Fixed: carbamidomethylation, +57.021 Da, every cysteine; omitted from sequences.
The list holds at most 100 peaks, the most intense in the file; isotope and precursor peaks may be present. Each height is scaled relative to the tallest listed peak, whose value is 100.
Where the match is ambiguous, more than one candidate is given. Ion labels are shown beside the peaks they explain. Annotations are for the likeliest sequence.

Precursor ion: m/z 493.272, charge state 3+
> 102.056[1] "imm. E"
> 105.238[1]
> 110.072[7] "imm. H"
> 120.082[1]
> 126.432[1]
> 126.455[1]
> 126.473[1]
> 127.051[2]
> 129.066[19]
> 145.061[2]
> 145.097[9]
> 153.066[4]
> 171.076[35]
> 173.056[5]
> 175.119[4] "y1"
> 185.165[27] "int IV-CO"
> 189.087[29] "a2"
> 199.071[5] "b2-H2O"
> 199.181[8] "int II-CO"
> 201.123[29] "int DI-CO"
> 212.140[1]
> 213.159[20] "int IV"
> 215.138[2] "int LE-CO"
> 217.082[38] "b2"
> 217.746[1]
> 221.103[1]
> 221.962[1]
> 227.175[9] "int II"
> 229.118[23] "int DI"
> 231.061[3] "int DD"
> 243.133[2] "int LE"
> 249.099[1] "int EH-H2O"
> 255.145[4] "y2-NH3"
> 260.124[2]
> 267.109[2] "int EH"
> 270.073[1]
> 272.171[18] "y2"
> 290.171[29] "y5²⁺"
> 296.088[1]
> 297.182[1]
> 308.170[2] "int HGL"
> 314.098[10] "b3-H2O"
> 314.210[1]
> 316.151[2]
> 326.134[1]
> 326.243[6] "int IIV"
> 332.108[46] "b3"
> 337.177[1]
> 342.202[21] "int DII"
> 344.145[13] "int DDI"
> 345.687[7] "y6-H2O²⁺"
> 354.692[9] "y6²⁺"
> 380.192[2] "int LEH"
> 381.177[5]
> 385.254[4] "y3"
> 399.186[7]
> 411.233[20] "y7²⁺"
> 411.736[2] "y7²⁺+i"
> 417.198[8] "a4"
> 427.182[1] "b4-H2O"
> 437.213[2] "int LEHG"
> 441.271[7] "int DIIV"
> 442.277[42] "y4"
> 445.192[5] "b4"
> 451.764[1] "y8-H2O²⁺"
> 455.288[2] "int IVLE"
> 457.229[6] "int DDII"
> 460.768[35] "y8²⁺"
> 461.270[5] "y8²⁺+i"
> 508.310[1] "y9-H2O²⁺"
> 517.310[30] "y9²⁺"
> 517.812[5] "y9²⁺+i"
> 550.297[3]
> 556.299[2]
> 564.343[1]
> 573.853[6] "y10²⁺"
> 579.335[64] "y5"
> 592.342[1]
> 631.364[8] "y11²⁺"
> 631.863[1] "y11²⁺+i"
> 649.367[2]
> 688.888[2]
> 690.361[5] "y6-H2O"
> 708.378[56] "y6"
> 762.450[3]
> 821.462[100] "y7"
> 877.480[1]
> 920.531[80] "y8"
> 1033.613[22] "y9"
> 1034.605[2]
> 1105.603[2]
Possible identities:
1) TDDIIVLEHGLPR | 99%
Modifications: none | Chemical formula: C65H108N18O21 | Calculated monoisotopic mass: 1476.7936 Da | Cleavages seen: 11 of 12 | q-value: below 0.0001 | Source protein: Uncharacterized protein (SMACR_01951, A0A8S8ZGL8) | Organism: Sordaria macrospora | Precursor neutral mass: 1476.794 Da

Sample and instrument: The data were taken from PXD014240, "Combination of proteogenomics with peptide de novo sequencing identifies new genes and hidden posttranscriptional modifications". Material from Sordaria macrospora was analysed. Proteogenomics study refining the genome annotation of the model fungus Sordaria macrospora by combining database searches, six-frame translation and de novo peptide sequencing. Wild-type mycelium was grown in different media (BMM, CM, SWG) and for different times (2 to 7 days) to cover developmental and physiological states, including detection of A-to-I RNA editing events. Sample conditions: strain: R19027 (wild type); genotype: wild type; genome: PRJNA391581; material: mycelium; time: 7 days; medium: BMM liquid medium; method: trypsin digestion, pH 8. The protease used was trypsin.